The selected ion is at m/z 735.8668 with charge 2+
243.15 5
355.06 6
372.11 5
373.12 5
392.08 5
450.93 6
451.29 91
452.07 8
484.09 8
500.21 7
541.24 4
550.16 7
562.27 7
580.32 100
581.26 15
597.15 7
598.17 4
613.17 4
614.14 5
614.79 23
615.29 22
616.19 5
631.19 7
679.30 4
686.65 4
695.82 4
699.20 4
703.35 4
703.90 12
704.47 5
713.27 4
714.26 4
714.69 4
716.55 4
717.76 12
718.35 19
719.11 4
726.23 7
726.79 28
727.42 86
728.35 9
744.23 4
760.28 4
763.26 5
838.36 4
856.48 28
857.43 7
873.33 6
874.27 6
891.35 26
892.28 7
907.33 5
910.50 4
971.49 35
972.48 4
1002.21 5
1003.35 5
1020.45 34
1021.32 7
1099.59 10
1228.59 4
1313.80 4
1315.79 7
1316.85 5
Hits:
* LEEQDEFEK(+304.21), 99%
PTMs: a TMTpro tag on K9
Chemical formula: C58[13C]7H100N12[15N]2O24
Calculated monoisotopic mass: 1469.7210 Da
Intensity explained: 76%
From protein: Phosphatidylinositol-3-phosphatase SAC1 (SACM1L, Q9NTJ5)
Order taken from the database: none
Identified fragments: {"b(2)": 243.15, "b(3)": 372.11, "y(1)": 451.29, "b(4)": 500.21, "y(2)-H2O": 562.27, "y(2)": 580.32, "y(2) iso1": 581.26, "b(5)-H2O": 597.15, "y(7)++": 614.79, "b(5)": 615.29, "b(5) iso1": 616.19, "y(8)++": 679.30, "b(6)-H2O": 726.23, "parent-H2O++": 726.79, "y(3)": 727.42, "y(3) iso1": 728.35, "b(6)": 744.23, "y(4)-H2O": 838.36, "y(4)": 856.48, "y(4) iso1": 857.43, "b(7)-H2O": 873.33, "b(7)-NH3": 874.27, "b(7)": 891.35, "b(7) iso1": 892.28, "y(5)": 971.49, "y(5) iso1": 972.48, "b(8)-NH3": 1003.35, "b(8)": 1020.45, "b(8) iso1": 1021.32, "y(6)": 1099.59, "y(7)": 1228.59}

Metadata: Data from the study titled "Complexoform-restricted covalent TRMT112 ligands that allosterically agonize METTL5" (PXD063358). Source organism: Homo sapiens. Sample details: strain: Ramos; material: cells; extract: streptavidin enrichment of probe-labelled proteins (protein-directed ABPP); method: TMT multiplex, MS3, Orbitrap; multiplexed conditions: DMSO or competitors FWG-1A, FWG-1B, FWG-2A, FWG-2B (50 µM, 3 h) followed by alkyne probes FWG-3A, FWG-3B, FWG-4A, FWG-4B (10 µM, 1 h); fraction: 01. The protease used was trypsin. Fragmentation = CID. Fragment masses are of low resolution, good to about 0.5 m/z.